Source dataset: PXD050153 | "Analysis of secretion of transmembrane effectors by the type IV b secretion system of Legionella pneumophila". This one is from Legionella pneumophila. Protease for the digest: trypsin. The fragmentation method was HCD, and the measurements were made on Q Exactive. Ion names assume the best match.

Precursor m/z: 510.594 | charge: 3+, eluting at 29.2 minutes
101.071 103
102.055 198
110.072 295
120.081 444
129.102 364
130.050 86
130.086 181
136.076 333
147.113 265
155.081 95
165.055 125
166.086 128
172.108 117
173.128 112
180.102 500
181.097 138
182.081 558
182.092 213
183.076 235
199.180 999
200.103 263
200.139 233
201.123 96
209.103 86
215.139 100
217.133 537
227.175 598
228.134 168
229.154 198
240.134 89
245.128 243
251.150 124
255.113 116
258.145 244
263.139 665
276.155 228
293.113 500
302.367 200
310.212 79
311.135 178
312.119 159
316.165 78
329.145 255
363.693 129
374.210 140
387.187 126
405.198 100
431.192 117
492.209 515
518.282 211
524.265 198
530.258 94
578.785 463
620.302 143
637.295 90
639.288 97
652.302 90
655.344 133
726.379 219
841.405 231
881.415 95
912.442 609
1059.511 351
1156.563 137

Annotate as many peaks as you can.
147.11 [y1+ +K], 276.16 [y2+ +E], 405.20 [y3+ +E], 518.28 [y4+ +L], 655.34 [y5+ +H], 726.38 [y6+ +A], 363.69 [y6++], 841.41 [y7+ +D], 912.44 [y8+ +A], 1059.51 [y9+ +F], 530.26 [y9++], 1156.56 [y10+ +P], 578.79 [y10++], 652.30 [y11++ +M(+15.99)], 227.18 [b2+ +LL], 374.21 [b3+ +M(+15.99)], 129.10 [y1-H2O+], 130.09 [y1-NH3+], 258.15 [y2-H2O+], 387.19 [y3-H2O+], 620.30 [y11-CH4SO++], 310.21 [b3-CH4SO+], 199.18 [a2+], 209.10 [internal AH], 217.13 [internal PF-CO], 245.13 [internal PF], 251.15 [internal HL], 316.17 [internal PFA], 431.19 [internal PFAD], 639.29 [internal PFADAH], 102.06 [immonium E], 110.07 [immonium H], 120.08 [immonium F]

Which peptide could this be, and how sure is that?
{"LLM(+15.99)PFADAHLEEK": 0.99}

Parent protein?
ATP synthase subunit b (atpF_1, A0A1S0VG86), residues 136 to 148.